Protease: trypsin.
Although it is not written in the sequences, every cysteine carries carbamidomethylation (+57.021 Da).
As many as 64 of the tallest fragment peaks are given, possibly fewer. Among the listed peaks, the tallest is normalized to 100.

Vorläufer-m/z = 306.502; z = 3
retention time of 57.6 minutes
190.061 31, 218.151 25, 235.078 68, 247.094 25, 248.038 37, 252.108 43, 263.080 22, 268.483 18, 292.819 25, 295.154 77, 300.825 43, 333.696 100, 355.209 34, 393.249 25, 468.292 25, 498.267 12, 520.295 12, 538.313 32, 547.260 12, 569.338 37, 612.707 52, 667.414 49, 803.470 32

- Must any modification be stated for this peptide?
  No, none.

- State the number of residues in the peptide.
  8 residues in total.

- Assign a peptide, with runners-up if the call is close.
  NHPTLHAK
Reliability: near certain, 99%
Alternatives: -

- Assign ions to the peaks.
  218.151 is y2+; 252.108 is b2+; 300.825 is precursor-NH3+++; 333.696 is y6++; 355.209 is y3+; 468.292 is y4+; 569.338 is y5+

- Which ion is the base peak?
  m/z 333.696 corresponds to y6++, i.e. the last 6 residues (PTLHAK), charge 2+.

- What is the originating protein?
  Farnesyl diphosphate synthase (HPATCC43504_01121, A0AAD1G3R2, Helicobacter pylori), residues 105 to 112 (shared; other genes: 35).

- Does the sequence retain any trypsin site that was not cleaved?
  It has none.

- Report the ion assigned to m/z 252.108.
  The ion at m/z 252.108 is b2+, corresponding to the first 2 residues (NH), charge 1+.